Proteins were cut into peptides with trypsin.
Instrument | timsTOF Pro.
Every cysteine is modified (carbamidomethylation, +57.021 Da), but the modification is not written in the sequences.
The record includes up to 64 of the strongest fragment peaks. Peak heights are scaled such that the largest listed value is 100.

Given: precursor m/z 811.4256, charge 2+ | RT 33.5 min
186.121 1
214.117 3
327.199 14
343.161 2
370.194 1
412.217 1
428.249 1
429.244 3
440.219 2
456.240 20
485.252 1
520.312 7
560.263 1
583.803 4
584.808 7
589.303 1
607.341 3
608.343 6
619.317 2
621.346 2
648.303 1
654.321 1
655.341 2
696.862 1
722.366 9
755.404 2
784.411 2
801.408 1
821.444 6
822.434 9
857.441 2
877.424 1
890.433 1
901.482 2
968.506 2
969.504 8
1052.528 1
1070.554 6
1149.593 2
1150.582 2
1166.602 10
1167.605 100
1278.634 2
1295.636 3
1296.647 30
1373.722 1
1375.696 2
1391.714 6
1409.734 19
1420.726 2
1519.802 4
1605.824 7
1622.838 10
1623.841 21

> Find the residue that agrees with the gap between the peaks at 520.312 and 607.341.
Observed difference: 87.029. Matching residue: serine (S). Residue mass: 87.032.

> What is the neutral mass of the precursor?
Taking the proton mass 1.00728 off the m/z and then multiplying by 2 gives 1620.837 Da.

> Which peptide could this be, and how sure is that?
NVIEPTFVDSPLYK [99%]

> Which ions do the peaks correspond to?
a2 (186.121), b2 (214.117), b3 (327.199), a4 (428.249), b4 (456.240), y4 (520.312), internal-PTFVD (560.263), y10^2 (583.803), y5 (607.341), y6 (722.366), b7 (801.408), y7 (821.444), y8 (968.506), y9-NH3 (1052.528), y10-NH3 (1149.593), y10 (1166.602), y11-NH3 (1278.634), y11 (1295.636), y12-NH3 (1391.714)